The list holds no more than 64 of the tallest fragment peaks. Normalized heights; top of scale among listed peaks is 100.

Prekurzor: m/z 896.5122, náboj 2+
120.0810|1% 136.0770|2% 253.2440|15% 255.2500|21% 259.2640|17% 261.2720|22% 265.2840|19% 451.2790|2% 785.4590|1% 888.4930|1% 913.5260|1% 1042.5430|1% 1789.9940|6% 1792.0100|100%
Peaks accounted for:
1792.0100  parent
136.0770  Y immonium
120.0810  F immonium
1042.5430  b6
785.4590  b4
913.5260  b5
Peptide: [TMTpro]-FVAYQEAVEK[TMTpro]
Chance of being right: 90%
Also possible: none found
Mass error: +1.9 ppm
Explained intensity: 51%
Precursor neutral mass: 1791.010 Da
Order taken from the database: F1-Y4, A7-K10

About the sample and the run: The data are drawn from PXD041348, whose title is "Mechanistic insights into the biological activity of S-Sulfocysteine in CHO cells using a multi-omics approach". This sample is of Cricetulus griseus origin. Recorded for this sample: run type: fraction series; strain: CHO-K1 GS; material: cells; extract: tryptic peptides, high pH reversed-phase fraction; fraction: fraction 3. Digestion protease: trypsin. What were the spectra measured on? timsTOF Pro.